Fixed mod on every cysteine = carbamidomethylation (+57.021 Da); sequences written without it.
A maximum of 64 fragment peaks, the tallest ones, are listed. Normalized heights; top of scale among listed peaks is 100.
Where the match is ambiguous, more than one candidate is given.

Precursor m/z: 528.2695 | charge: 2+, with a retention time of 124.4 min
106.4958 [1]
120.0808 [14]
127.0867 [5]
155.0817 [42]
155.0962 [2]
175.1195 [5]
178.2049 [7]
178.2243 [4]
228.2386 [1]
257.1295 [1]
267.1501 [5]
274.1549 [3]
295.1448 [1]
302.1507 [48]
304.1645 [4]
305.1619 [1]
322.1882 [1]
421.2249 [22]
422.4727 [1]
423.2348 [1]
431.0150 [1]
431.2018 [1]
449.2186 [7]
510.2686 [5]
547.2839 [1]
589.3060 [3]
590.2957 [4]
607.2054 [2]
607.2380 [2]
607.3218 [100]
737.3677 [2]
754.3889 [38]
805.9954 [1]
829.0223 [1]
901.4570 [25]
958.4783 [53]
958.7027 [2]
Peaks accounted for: y5 = 607.3218 | y8 = 958.4783 | b3 = 302.1507 | b2 = 155.0817 | y6 = 754.3889 | y7 = 901.4570 | a4 = 421.2249 | Imm-F = 120.0808 | b4 = 449.2186 | a2 = 127.0867 | y4 = 510.2686 | internal FF-CO = 267.1501 | y1 = 175.1195 | y5-NH3 = 590.2957 | y5 2+ = 304.1645 | a3 = 274.1549 | y5-H2O = 589.3060 | y6-NH3 = 737.3677 | y2 = 322.1882 | internal FF = 295.1448 | y3 = 423.2348 | y2-NH3 = 305.1619
Proposed peptide: PGFFPSTFR
Chance of being right: 0.99
Mods: none
Chemical formula: C52H70N12O12
Theoretical neutral mass: 1054.5236 Da
Mass error: +0.8 ppm
Explained intensity: 93%
Observed mass: 1054.524 Da
Peptide ends: one end was not made by the enzyme
Order not shown by the fragments: none

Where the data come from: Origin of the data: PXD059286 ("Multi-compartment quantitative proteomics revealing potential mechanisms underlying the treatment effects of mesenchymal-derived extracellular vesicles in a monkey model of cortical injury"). Species: Macaca mulatta. The proteins underwent trypsin digestion. The measurements used Orbitrap Fusion Lumos as the mass spectrometer and HCD for fragmentation.